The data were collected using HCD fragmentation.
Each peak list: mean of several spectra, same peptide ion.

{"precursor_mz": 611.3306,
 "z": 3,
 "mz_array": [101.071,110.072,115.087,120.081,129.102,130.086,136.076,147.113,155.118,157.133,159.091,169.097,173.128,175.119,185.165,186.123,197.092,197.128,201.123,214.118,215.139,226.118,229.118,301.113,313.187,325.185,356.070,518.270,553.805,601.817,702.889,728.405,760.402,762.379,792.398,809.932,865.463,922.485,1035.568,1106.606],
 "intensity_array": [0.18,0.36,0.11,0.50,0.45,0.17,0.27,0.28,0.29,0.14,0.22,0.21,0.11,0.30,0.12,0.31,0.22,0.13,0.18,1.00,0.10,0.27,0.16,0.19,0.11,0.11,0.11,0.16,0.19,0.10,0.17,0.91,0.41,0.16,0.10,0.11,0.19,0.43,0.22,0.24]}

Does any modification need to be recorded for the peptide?
Yes, modified as follows: deamidation on N4.

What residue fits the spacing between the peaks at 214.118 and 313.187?
The gap comes to 99.069. The residue that fits is valine (V), residue mass 99.068.

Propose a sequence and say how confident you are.
VNVN[Deamidated]GGAIALGHPIGASGAR (very strong)

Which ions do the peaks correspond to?
110.072 (imm. H), 175.119 (y1), 186.123 (a2), 197.092 (b2-NH3), 214.118 (b2), 301.113 (internal N[Deamidated]GGA), 313.187 (b3), 518.270 (y6), 553.805 (y12²⁺), 702.889 (y16²⁺), 728.405 (y8), 760.402 (y17²⁺), 809.932 (y18²⁺), 865.463 (y9), 922.485 (y10), 1035.568 (y11), 1106.606 (y12)

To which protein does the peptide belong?
Acetyl-CoA acetyltransferase (atoB, P76461), residues 338 to 357.

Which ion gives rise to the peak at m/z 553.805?
m/z: 553.805 | Ion: y12²⁺ | Description: the last 12 residues (ALGHPIGASGAR), charge 2+